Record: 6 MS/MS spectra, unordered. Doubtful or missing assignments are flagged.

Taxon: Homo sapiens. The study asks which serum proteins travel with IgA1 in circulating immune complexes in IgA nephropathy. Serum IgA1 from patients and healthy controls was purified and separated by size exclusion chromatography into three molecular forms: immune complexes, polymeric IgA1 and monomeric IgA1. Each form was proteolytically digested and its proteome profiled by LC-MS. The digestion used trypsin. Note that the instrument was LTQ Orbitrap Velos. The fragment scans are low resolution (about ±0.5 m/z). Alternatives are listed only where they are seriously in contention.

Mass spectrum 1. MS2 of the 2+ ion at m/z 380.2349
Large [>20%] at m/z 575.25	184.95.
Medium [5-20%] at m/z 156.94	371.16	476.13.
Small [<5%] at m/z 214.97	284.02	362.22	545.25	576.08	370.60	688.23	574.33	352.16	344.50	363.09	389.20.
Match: ALVDTLK
Probability correct: 65%
Assigned peaks: a2 (156.94) | b2 (184.95) | b3 (284.02) | p-H2O 2+ (371.16) | y4 (476.13) | y5 (575.25) | y5 iso1 (576.08)

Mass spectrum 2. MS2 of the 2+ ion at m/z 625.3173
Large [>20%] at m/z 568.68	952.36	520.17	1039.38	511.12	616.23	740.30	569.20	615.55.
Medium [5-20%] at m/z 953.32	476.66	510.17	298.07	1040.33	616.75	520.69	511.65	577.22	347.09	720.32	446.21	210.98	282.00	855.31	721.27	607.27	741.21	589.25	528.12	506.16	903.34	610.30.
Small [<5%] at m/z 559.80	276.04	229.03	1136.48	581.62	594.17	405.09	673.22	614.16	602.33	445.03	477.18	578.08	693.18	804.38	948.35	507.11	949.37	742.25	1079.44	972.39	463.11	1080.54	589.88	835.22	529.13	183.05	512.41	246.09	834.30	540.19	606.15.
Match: LPSPDYMVTAR
Probability correct: 99%
Modifications: none
Assigned peaks: a2 (183.05) | b2 (210.98) | y2-NH3 (229.03) | y2 (246.09) | b3 (298.07) | y3 (347.09) | y4 (446.21) | y8 2+ (476.66) | b5 (510.17) | y9-H2O 2+ (511.12) | y9 2+ (520.17) | y10 2+ (568.68) | y5 (577.22) | y5 iso1 (578.08) | p-H2O 2+ (616.23) | b6 (673.22) | y6 (740.30) | y6 iso1 (741.21) | b7 (804.38) | y7 (855.31) | b8 (903.34) | y8 (952.36) | y8 iso1 (953.32) | y9 (1039.38) | y9 iso1 (1040.33) | y10 (1136.48)

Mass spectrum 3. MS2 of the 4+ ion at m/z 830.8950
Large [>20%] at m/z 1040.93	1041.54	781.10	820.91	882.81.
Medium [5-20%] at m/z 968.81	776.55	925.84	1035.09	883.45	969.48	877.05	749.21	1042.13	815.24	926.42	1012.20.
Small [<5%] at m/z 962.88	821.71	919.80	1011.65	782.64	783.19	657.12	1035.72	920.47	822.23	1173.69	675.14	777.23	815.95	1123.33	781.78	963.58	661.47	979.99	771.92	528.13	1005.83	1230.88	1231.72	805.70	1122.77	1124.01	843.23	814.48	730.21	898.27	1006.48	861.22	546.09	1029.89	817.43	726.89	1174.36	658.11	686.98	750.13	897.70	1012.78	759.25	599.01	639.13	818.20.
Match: TVSEEEWNTGETYTCVVAHEALPNRVTER
Probability correct: 99%
Modifications: none
Assigned peaks: b6 (675.14) | y20 3+ (749.21) | y22 3+ (820.91) | y23 3+ (882.81) | y24 3+ (925.84) | y25 3+ (968.81) | y27 3+ (1040.93) | y21 2+ (1173.69)

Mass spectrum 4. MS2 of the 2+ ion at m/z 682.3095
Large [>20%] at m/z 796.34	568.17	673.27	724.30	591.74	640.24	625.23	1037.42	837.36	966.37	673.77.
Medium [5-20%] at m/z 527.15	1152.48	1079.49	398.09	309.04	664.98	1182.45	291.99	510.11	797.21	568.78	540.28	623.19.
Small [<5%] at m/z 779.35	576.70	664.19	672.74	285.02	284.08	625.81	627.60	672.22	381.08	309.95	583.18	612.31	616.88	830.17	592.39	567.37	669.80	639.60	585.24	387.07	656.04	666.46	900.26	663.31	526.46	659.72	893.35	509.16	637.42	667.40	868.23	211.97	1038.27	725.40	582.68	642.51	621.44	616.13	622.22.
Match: NPDAEIRPWCY
Probability correct: 99%
Modifications: none
Assigned peaks: b2 (211.97) | y2 (285.02) | b3-H2O (309.04) | b4-NH3 (381.08) | b4 (398.09) | b5-H2O (509.16) | b5-NH3 (510.11) | b5 (527.15) | y4 (568.17) | y9 2+ (576.70) | b10 2+ (591.74) | a6 (612.31) | b6-NH3 (623.19) | y10 2+ (625.23) | b6 (640.24) | p-H2O 2+ (673.27) | y5 (724.30) | y5 iso1 (725.40) | b7-NH3 (779.35) | b7 (796.34) | b7 iso1 (797.21) | y6 (837.36) | b8 (893.35) | y7 (966.37) | y8 (1037.42) | y8 iso1 (1038.27) | b9 (1079.49) | y9 (1152.48) | b10 (1182.45)

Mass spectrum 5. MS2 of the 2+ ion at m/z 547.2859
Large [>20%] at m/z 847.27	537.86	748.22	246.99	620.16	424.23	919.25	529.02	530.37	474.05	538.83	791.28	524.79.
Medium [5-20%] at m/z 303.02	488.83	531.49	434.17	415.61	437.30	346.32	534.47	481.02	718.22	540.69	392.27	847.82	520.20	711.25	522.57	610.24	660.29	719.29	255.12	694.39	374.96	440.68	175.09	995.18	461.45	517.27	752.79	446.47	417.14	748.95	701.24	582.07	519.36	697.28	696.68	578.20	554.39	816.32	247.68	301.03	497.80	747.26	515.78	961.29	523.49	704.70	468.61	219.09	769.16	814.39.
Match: VFVQWMQR
Probability correct: 99%
Modifications: none
Assigned peaks: y1 (175.09) | a2 (219.09) | b2 (246.99) | y2 (303.02) | y6 2+ (424.23) | y3 (434.17) | b4 (474.05) | y7 2+ (497.80) | p-H2O 2+ (537.86) | y4 (620.16) | b5 (660.29) | y5 (748.22) | b6 (791.28) | y6 (847.27) | b7 (919.25)

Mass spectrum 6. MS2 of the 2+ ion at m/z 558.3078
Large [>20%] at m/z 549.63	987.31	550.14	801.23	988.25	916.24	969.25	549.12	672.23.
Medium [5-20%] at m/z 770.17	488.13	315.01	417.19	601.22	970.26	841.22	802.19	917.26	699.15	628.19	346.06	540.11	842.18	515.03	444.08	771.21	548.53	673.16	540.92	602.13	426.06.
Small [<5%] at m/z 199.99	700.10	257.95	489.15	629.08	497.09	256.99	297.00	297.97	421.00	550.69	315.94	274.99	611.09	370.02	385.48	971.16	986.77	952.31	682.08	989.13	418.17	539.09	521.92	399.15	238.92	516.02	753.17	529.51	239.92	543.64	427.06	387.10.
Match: SQDLAIAIER
Probability correct: 35%
Assigned peaks: y3-H2O (399.15) | y3 (417.19) | y3 iso1 (418.17) | b4-H2O (426.06) | b4 (444.08) | y4 (488.13) | y4 iso1 (489.15) | b5-H2O (497.09) | b5 (515.03) | b5 iso1 (516.02) | p-H2O 2+ (549.63) | p-NH3 2+ (550.14) | y5 (601.22) | y5 iso1 (602.13) | b6-NH3 (611.09) | b6 (628.19) | b6 iso1 (629.08) | y6 (672.23) | y6 iso1 (673.16) | b7 (699.15) | b7 iso1 (700.10)